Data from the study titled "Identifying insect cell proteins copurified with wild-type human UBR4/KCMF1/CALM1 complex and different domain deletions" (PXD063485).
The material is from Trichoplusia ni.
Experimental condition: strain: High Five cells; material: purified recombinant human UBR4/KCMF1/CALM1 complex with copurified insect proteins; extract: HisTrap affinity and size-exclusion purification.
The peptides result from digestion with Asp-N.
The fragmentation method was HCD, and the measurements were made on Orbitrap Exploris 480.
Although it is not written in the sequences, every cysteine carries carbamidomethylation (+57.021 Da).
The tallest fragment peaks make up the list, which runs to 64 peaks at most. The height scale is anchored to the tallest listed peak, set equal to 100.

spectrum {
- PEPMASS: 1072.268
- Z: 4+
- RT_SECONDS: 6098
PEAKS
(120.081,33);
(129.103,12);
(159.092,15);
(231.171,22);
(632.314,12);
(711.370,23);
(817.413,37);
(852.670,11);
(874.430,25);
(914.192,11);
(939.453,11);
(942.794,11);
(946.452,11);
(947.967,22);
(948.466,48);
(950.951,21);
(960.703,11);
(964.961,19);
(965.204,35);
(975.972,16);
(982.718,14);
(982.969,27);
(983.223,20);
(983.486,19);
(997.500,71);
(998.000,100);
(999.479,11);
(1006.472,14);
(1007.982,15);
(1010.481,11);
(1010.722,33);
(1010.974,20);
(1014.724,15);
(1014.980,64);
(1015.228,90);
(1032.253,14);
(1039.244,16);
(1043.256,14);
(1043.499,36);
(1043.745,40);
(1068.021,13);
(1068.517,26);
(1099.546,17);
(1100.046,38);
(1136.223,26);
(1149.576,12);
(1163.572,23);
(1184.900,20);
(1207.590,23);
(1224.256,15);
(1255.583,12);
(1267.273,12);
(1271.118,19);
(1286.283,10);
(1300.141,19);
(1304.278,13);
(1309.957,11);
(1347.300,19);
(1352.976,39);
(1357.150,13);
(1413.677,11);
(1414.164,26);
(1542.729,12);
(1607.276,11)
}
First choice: DAVRSGAYGQLFRPDNFVFGQSGAGNNWAKGHYTEGAELV [probable, 90%]
Elemental formula: C191H277N55O59 | Calculated monoisotopic mass: 4285.0366 Da | Matched intensity: 37% | Backbone bonds with an ion: 10 of 39 | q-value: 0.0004 | Neutral mass: 4285.043 Da | Order not fixed by the main ion series: D1-R13, P14-D15, F19-G20, S22-A24, G25-N27, W28-E38, L39-V40
Assigned peaks: 120.081 [Imm-F], 159.092 [Imm-W], 231.171 [y2+], 632.314 [b17+++], 711.370 [b13++], 817.413 [b15++], 874.430 [b16++], 939.453 [b17-NH3++], 942.794 [b27+++], 947.967 [b17++], 948.466 [b17++ 13C], 997.500 [b18++], 998.000 [b18++ 13C], 1068.021 [parent-NH3++++], 1099.546 [b20++], 1100.046 [b20++ 13C], 1163.572 [b21++], 1271.118 [b24++], 1413.677 [b27++]